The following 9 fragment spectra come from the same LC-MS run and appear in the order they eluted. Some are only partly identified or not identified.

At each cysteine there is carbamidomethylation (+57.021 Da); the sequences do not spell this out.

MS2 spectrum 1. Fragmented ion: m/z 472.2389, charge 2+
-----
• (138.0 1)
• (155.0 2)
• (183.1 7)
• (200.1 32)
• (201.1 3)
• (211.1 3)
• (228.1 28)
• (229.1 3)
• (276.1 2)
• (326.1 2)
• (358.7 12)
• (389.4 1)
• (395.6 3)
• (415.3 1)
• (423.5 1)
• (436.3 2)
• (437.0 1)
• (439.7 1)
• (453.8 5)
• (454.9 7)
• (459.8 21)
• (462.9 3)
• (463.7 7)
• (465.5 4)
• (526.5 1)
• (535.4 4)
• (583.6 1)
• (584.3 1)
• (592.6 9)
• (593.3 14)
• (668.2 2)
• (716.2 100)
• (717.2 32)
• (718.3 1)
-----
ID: NLPVEDEK [90%]
Labelled peaks: 716.2 y6, 200.1 a2, 717.2 y6 13C, 228.1 b2, 358.7 y6++, 535.4 b5-H2O, 211.1 b2-NH3

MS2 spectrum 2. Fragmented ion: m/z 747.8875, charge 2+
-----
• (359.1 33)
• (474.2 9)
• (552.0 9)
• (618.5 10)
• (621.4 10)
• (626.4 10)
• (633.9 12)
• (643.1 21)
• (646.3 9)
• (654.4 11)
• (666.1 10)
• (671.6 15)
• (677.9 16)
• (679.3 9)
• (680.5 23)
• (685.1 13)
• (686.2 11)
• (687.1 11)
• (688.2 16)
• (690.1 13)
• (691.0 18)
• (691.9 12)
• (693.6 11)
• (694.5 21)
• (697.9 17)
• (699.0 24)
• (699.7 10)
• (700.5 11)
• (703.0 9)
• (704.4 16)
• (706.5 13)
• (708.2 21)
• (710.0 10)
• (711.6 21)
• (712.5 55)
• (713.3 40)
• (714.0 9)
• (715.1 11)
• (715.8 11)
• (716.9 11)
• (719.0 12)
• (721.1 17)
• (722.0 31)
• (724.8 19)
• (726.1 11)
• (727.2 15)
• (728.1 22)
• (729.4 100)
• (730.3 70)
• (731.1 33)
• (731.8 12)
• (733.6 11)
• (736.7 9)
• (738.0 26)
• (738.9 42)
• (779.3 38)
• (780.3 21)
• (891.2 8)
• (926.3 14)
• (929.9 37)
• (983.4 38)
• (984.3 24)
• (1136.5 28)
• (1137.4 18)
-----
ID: LPTTVGFPAHDPSR [99%]
Labelled peaks: 738.9 prec-H2O++, 779.3 y7, 983.4 y9, 359.1 y3, 1136.5 b11, 984.3 y9 13C, 780.3 y7 13C, 1137.4 b11 13C, 926.3 y8, 474.2 y4

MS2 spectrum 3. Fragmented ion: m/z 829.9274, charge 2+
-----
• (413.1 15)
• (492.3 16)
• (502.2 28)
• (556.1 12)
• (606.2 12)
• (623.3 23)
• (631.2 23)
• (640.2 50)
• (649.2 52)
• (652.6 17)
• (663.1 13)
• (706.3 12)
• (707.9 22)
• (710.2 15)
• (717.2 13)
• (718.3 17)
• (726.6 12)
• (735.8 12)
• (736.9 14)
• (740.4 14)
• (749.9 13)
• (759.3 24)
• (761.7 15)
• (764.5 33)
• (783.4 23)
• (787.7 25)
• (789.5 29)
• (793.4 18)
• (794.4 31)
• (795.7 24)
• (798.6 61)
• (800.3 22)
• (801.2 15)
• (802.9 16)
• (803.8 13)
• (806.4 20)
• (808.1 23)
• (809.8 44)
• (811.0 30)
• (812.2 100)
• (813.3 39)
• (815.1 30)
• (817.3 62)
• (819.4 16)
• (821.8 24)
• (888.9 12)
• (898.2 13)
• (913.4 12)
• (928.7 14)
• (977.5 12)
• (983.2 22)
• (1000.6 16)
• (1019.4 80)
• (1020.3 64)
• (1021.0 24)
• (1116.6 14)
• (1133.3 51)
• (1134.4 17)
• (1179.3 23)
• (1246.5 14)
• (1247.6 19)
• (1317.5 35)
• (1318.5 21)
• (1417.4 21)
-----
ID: NQVALNPNNTIFDAK [90%]
Labelled peaks: 1019.4 y9, 1020.3 y9 13C, 1133.3 y10, 640.2 b6, 1317.5 y12, 623.3 b6-NH3, 1318.5 y12 13C, 1134.4 y10 13C, 413.1 b4, 1246.5 y11

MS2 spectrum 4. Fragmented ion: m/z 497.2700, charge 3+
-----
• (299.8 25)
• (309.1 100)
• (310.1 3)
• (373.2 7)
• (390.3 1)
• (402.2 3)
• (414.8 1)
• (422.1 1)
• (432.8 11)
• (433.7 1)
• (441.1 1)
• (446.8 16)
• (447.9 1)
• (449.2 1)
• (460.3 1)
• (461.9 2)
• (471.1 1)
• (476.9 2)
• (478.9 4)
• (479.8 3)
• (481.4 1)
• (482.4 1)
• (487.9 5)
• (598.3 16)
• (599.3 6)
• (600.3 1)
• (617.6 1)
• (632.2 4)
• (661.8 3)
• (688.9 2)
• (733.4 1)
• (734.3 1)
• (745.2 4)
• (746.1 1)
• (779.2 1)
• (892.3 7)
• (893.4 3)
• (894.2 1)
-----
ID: ILM[Oxidation]HYAFPVNLR [90%]
Labelled peaks: 299.8 y5++, 446.8 b7++, 598.3 y5, 892.3 b7, 599.3 y5 13C, 745.2 b6, 632.2 y10++, 893.4 b7 13C, 402.2 y3, 746.1 b6 13C

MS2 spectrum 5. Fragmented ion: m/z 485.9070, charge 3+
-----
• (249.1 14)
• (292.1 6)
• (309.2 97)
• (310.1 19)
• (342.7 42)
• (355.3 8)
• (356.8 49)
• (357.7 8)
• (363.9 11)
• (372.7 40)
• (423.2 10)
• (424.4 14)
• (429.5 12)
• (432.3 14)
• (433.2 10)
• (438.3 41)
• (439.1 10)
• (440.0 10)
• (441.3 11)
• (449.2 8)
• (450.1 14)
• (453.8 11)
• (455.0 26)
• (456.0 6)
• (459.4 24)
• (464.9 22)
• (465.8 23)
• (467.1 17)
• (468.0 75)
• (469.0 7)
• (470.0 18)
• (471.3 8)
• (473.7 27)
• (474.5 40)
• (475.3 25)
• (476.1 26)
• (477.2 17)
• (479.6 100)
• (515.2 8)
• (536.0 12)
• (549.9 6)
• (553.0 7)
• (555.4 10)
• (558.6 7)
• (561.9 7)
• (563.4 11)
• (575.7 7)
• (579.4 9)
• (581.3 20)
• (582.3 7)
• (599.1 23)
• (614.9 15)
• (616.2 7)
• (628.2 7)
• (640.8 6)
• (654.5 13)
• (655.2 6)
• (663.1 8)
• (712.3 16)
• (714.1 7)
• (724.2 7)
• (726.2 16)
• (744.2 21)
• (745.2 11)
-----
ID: CHGPFLYTSVFK [98%]
Labelled peaks: 356.8 b6++, 438.3 b7++, 372.7 y6++, 599.1 b5, 744.2 y6, 581.3 y5, 712.3 b6, 429.5 y7++ or b7-H2O++, 745.2 y6 13C, 582.3 y5 13C, 655.2 b11++

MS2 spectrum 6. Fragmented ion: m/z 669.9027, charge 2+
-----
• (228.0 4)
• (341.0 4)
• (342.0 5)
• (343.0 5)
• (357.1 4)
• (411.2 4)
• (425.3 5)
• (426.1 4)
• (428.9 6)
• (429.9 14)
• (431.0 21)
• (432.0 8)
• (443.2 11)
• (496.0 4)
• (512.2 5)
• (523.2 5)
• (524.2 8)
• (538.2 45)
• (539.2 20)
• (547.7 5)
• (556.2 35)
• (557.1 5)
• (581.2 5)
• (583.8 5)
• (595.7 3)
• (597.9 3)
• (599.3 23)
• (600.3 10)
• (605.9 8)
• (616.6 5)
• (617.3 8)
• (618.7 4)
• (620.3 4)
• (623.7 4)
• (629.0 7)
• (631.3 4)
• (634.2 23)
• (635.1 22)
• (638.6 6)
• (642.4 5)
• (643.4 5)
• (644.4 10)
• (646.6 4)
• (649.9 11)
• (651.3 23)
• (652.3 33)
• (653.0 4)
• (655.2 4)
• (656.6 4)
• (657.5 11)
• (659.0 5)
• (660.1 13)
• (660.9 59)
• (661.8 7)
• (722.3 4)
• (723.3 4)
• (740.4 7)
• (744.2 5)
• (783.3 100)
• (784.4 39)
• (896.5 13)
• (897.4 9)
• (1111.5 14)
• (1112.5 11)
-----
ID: NINTIIAPELIK [90%]
Labelled peaks: 783.3 y7, 660.9 prec-H2O++, 538.2 b5-H2O, 784.4 y7 13C, 556.2 b5, 652.3 b6-NH3 or y6-H2O, 599.3 y5, 651.3 b6-H2O, 1111.5 y10, 896.5 y8, 443.2 b4, 1112.5 y10 13C, 600.3 y5 13C, 740.4 b7, 557.1 b5 13C, 342.0 b3, 722.3 b7-H2O, 228.0 b2

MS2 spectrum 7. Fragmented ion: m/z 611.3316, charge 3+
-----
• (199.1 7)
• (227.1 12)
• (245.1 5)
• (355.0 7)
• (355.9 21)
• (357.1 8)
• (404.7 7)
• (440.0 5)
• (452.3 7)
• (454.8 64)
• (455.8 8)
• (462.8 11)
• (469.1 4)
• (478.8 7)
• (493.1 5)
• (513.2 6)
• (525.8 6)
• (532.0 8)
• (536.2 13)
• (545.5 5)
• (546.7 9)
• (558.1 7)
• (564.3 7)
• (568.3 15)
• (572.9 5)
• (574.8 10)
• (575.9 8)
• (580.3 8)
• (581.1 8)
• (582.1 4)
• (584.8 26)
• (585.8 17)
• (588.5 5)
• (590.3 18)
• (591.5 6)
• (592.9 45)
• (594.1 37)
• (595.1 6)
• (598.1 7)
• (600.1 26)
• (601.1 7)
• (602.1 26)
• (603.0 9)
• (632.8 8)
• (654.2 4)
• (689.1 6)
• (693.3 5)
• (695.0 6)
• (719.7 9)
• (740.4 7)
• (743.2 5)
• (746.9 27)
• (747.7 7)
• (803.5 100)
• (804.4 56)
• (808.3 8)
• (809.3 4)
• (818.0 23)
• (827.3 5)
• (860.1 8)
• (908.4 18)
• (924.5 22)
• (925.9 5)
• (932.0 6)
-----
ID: ILIDIEKVPYDEAWK [50%] or ILLDIEKVPYDEAWK [50%]
I/L variants: identical fragment masses.
Labelled peaks for the first candidate: 803.5 y13++, 454.8 y7++, 592.9 b10++, 746.9 y12++, 924.5 b8, 908.4 y7, 568.3 y9++ or b5, 536.2 y13+++, 227.1 b2, 462.8 b8++, 860.1 y14++, 632.8 y10++, 199.1 a2

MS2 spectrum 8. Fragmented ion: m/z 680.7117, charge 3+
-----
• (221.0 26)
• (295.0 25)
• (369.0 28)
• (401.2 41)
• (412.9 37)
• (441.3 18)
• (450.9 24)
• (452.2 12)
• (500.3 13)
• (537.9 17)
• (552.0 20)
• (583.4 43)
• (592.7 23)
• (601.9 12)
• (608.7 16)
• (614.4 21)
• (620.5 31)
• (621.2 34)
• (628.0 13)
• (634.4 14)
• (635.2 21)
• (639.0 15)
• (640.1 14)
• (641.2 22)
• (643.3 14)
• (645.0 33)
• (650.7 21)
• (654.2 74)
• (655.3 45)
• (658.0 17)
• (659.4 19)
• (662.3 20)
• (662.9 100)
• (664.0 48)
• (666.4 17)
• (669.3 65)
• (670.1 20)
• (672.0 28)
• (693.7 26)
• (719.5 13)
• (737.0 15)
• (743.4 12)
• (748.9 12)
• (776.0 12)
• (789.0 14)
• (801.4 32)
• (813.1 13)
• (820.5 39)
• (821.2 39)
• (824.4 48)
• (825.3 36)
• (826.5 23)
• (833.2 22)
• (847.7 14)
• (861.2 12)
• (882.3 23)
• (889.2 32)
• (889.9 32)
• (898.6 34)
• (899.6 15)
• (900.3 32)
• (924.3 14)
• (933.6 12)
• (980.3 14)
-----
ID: VQQVQAFVDSNPLNVIIR [90%]
Labelled peaks: 654.2 b6, 824.4 y7, 583.4 b5, 401.2 y3, 820.5 b15++, 412.9 y7++, 900.3 b8, 801.4 b7, 620.5 y11++, 693.7 y12++, 614.4 y5, 608.7 b11++, 500.3 y4, 933.6 b17++

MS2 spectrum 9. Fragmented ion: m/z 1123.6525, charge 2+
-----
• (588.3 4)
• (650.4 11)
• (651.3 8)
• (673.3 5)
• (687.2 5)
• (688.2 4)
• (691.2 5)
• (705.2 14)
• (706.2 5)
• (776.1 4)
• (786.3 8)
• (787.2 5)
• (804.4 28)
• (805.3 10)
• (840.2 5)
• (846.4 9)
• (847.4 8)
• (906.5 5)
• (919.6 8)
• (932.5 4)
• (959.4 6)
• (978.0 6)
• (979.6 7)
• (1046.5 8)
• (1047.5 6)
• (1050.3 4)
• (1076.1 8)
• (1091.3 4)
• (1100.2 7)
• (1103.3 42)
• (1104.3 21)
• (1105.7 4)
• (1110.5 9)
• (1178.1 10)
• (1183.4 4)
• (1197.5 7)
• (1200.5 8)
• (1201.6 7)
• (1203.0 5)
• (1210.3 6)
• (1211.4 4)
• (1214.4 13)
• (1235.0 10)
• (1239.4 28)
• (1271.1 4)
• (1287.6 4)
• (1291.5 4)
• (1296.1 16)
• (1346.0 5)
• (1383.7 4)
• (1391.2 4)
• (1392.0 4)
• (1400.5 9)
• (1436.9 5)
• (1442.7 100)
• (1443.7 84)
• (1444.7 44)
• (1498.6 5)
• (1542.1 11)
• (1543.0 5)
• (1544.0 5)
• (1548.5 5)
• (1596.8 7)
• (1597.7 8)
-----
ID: VTYLDLVPADISLPVPPPIVK [90%]
Labelled peaks: 1442.7 y14, 1443.7 y14 13C, 804.4 b7, 705.2 b6, 1542.1 y15, 650.4 y6, 805.3 b7 13C, 1400.5 b13, 846.4 y8, 786.3 b7-H2O, 1046.5 y10, 1200.5 b11, 1597.7 b15 13C, 1596.8 b15, 1201.6 b11 13C, 1047.5 y10 13C, 959.4 y9, 706.2 b6 13C, 673.3 y13++, 687.2 b6-H2O, 787.2 b7-H2O 13C, 1543.0 y15 13C, 1287.6 b12

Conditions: Sample organism: Pieris rapae rapae. The study characterizes the sperm proteome of the Cabbage White butterfly, comparing fertilizing eupyrene sperm with anucleate apyrene sperm. Sperm morphs were separated by panning from wild-caught adult males, pooled three males per biological replicate (six per morph), and analyzed label-free with technical replicates. Conditions of this sample: health: wild-caught adult male. Proteins were cut into peptides with trypsin. Run on Orbitrap Fusion Lumos, fragmented with CID. The fragment scans are low resolution (about ±0.5 m/z).